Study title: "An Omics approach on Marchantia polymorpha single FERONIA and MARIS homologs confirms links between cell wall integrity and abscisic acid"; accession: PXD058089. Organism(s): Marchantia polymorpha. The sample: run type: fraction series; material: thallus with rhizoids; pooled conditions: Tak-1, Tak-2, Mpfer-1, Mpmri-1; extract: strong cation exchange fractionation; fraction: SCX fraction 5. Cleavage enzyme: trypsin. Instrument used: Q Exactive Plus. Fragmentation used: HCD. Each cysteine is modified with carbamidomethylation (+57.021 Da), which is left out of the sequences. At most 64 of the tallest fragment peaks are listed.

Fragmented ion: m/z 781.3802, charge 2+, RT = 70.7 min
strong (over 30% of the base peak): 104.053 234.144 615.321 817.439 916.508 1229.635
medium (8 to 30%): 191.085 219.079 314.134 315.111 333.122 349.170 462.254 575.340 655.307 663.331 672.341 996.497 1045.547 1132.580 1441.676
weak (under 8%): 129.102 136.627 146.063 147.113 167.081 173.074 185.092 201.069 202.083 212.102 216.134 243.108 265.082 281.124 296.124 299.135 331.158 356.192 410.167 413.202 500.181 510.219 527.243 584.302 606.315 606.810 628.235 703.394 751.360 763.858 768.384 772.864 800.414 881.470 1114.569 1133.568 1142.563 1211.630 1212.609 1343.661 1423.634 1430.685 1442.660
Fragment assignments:
147.113,y1
234.144,y2
349.170,y3
462.254,y4
575.340,y5
703.394,y6
817.439,y7
916.508,y8
1045.547,y9
1132.580,y10
1229.635,y11
615.321,y11 2+
672.341,y12 2+
219.079,b2
333.122,b3
129.102,y1-H2O
216.134,y2-H2O
331.158,y3-H2O
800.414,y7-NH3
1114.569,y10-H2O
1211.630,y11-H2O
1212.609,y11-NH3
606.315,y11-H2O 2+
606.810,y11-NH3 2+
663.331,y12-H2O 2+
201.069,b2-H2O
315.111,b3-H2O
500.181,b5-NH3
628.235,b6-H2O
191.085,a2
772.864,precursor-NH3 2+
167.081,internal PS-H2O
185.092,internal PS
202.083,internal SN
212.102,internal NP
243.108,internal NQ
281.124,internal SNP-H2O
296.124,internal PSE-H2O
299.135,internal SNP
314.134,internal PSE
356.192,internal NQL
413.202,internal PSEV
527.243,internal PSEVN
655.307,internal PSEVNQ
104.053,immonium M
Peptide matches:
- MSNPSEVNQLLDSK 99%
Modifications: none; Elemental formula: C64H108N18O25S; From protein: Glycine cleavage system H protein (AXG93_1356s1060, A0A176WRY6); Taxon: Marchantia polymorpha; Measured neutral mass: 1560.746 Da